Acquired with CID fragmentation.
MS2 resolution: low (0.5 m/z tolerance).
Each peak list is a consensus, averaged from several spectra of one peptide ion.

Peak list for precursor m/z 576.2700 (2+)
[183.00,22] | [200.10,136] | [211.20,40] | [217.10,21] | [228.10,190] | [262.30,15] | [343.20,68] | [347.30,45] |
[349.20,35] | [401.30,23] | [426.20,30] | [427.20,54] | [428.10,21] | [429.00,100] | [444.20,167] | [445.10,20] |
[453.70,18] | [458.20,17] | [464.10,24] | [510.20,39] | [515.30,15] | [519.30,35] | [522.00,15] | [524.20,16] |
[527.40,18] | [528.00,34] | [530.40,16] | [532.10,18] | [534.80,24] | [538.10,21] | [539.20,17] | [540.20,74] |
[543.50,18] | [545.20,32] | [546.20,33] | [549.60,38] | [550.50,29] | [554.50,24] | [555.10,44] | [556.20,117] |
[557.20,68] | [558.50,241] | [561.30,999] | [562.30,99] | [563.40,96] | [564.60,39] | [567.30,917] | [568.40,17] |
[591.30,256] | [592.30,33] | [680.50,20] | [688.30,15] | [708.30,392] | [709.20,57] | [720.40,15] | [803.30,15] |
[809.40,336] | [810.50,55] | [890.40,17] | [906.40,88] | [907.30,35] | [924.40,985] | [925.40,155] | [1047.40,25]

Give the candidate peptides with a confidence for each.
* NLDTFPDSSR, near certain

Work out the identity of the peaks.
200.10: a2
211.20: b2-NH3
228.10: b2
343.20: b3
349.20: y3
426.20: b4-H2O
427.20: b4-NH3
428.10: b4-NH3 iso1
444.20: b4
445.10: b4 iso1
464.10: y4
519.30: y9++
561.30: y5
562.30: y5 iso1
567.30: precursor-H2O++
591.30: b5
592.30: b5 iso1
688.30: b6
708.30: y6
709.20: y6 iso1
809.40: y7
810.50: y7 iso1
890.40: b8
906.40: y8-H2O
924.40: y8
925.40: y8 iso1